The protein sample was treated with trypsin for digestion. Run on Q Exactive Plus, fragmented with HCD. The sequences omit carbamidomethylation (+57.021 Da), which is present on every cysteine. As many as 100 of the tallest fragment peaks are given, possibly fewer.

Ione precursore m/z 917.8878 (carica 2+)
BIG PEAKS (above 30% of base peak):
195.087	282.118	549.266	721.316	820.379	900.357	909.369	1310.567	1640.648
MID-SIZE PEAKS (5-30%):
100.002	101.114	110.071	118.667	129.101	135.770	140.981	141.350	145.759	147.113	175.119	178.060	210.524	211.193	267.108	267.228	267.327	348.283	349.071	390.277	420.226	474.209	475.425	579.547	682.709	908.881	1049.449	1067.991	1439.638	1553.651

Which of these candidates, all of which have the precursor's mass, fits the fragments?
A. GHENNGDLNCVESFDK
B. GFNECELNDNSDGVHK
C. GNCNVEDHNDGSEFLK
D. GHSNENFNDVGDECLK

The answer is D, GHSNENFNDVGDECLK. For the b and y ions, the match counts are 2 for A, 1 for B, 1 for C and 11 for D.

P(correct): 0.99
Fragment ions:
110.071,Imm-H
129.101,y1-H2O
147.113,y1
195.087,b2
282.118,b3
420.226,y3
549.266,y4
721.316,y6
820.379,y7
900.357,b8
908.881,precursor-H2O²⁺
909.369,precursor-NH3²⁺
1049.449,y9
1310.567,y11
1553.651,y13